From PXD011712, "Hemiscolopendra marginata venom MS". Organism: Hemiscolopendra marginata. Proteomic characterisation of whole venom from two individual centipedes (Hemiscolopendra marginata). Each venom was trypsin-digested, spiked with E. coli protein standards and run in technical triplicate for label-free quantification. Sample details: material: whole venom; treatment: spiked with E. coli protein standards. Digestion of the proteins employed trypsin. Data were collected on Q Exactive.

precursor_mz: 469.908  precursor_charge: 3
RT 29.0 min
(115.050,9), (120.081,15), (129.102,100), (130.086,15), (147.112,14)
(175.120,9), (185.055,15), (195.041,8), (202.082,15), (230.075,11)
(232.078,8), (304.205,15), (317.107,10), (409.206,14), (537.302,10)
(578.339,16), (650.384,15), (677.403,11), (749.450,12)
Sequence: DNSNDIVLKFDK [99%]
Modified residues: none
Formula: C61H98N16O22
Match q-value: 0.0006
Marked peaks: 147.11 y1, 409.21 y3, 537.30 y4, 650.38 y5, 749.45 y6, 230.08 b2, 317.11 b3, 129.10 y1-18, 130.09 y1-17, 202.08 a2, 120.08 imm(F)